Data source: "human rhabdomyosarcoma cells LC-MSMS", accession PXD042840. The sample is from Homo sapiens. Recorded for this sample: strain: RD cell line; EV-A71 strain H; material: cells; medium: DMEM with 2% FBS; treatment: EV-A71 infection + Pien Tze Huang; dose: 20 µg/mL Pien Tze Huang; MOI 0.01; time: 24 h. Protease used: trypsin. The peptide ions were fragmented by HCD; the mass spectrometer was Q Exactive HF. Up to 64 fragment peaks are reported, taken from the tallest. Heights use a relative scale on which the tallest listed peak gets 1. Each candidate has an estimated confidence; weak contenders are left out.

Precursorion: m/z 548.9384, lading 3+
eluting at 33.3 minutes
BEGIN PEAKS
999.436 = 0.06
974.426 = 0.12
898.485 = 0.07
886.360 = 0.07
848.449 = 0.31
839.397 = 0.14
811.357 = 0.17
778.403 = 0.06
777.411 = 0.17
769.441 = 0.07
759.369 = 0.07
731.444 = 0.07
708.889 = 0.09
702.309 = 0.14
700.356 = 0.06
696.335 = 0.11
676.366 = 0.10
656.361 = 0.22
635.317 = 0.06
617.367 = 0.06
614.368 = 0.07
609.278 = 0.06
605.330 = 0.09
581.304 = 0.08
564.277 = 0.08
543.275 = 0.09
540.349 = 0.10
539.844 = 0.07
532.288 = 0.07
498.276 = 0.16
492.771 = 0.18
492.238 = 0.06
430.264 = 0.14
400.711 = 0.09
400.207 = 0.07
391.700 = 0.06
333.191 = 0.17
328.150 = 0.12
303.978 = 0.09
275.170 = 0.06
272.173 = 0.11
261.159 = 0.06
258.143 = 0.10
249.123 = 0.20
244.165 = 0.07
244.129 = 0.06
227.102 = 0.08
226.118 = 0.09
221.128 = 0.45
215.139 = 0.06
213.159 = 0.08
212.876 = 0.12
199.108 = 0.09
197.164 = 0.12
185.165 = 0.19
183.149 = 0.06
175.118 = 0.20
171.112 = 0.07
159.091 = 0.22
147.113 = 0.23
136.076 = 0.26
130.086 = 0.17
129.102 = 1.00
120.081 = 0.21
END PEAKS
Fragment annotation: 120.081 -> Imm-F, 129.102 -> y1-H2O, 130.086 -> y1-NH3, 136.076 -> Imm-Y, 147.113 -> y1, 159.091 -> Imm-W, 333.191 -> y2, 543.275 -> b5, 564.277 -> y4-NH3, 581.304 -> y4, 609.278 -> y9^2, 696.335 -> y5, 702.309 -> y11^2, 811.357 -> y6, 974.426 -> y7
Best candidate: KIADDKYN[Deamidated]DTFWK
Estimated probability: 0.99
Elemental formula: C76H109N17O24; Monoisotopic mass: 1643.7831 Da; Share of listed intensity explained: 37%; Bonds covered: 9 of 12; Order not shown by the fragments: K1-I2, A3-D4, T10-F11